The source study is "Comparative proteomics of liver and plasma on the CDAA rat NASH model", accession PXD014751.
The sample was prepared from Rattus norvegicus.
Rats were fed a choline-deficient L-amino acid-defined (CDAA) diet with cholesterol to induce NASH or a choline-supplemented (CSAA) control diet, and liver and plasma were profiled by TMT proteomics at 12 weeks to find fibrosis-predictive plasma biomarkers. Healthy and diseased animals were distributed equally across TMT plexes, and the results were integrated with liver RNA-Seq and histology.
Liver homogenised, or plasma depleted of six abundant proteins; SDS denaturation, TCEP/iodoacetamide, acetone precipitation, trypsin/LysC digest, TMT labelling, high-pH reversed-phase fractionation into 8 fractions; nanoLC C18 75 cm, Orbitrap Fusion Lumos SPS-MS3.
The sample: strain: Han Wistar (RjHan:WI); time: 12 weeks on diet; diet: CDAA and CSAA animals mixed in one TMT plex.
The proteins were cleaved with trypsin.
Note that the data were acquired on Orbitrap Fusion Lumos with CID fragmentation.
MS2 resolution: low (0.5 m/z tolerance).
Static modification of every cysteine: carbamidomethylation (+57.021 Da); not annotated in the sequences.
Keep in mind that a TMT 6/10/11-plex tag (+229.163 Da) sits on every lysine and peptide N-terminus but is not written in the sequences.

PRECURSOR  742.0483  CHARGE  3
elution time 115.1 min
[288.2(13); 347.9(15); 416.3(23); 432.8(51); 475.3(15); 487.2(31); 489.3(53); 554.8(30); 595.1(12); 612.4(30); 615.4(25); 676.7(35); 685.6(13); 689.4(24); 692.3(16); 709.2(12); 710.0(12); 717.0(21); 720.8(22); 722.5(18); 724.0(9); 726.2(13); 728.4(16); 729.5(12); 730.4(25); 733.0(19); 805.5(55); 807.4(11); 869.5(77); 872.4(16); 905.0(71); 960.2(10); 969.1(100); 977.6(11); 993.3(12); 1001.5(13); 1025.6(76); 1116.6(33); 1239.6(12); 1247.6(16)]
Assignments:
ion	m/z
y2	288.2
y3	416.3
y4	487.2
y5	615.4
y7	872.4
y8	1001.5
y9	1116.6
y10	1247.6
y12(2+)	709.2
b5(2+)	347.9
b6	807.4
b7(2+)	432.8
b8	977.6
b8(2+)	489.3
b9(2+)	554.8
b10(2+)	612.4
b11(2+)	676.7
b13(2+)	805.5
b14(2+)	869.5
b15(2+)	905.0
b16(2+)	969.1
b17(2+)	1025.6
Likeliest peptide: GHQAALGLMDEQEQAQLR
Assignment confidence: 0.99
Error: -1.7 ppm | Source protein: Secernin-2 (Scrn2, Q6AYR8) | Observed mass: 2223.123 Da | Order not shown by the fragments: G1-A5, Q12-E13